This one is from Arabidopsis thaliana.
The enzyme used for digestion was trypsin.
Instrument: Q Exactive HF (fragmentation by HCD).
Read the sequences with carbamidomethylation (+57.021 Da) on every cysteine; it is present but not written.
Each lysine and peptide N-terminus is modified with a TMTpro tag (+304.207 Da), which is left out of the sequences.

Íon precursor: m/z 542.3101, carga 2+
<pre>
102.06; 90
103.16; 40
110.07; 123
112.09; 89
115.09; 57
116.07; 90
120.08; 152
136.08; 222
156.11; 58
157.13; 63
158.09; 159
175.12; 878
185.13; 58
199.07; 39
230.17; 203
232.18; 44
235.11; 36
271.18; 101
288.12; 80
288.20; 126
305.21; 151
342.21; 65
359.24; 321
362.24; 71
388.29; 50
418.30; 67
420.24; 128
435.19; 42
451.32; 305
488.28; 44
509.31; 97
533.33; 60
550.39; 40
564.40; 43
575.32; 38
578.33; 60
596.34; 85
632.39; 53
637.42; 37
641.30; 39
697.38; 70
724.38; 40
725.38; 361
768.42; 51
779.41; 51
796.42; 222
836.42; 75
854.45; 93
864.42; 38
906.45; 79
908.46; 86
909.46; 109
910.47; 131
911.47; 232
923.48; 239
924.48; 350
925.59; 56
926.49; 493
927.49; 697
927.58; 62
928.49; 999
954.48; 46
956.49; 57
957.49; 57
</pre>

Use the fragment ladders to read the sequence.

The neutral mass of the precursor (m/z 542.3101, 2+) is 1082.606 Da.

y ions: C-terminus first, starting mass water plus a proton (19.018):
y1 175.12: +156.10 = R
y2 288.20: +113.08 = L/I
y3 359.24: +71.04 = A
y4 488.28: +129.04 = E
y5 575.32: +87.04 = S
MH+ minus the last y ion: 508.29 = a gap that may be F + G, after taking off the terminal +304.21 (this step gives no order)

Stepping through the b ions from the N-terminus, beginning from a proton (1.007):
b1 362.24: +361.23 = G with the terminal +304.21
b2 509.31: +147.07 = F
b3 596.34: +87.03 = S
b4 725.38: +129.04 = E
b5 796.42: +71.04 = A
From the last b ion to the whole peptide (MH+, less water): 269.18 = a gap that may be L/I + R (this step gives no order)

GFSEAIR matches; calculated mass 1082.604 Da. The masses do not tell L from I, so that choice is not read from the ladders.

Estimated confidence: 0.99
Interpreted peaks: 175.12 y_1; 725.38 b_4; 359.24 y_3; 796.42 b_5; 158.09 y_1-NH3; 120.08 Imm-F; 305.21 cleaved tag; 288.20 y_2; 271.18 y_2-NH3; 509.31 b_2; 102.06 Imm-E; 112.09 Imm-R-NH3; 596.34 b_3; 288.12 internal-SEA; 362.24 b_1; 697.38 a_4; 342.21 y_3-NH3; 578.33 b_3-H2O; 768.42 a_5; 488.28 y_4; 435.19 internal-FSEA; 575.32 y_5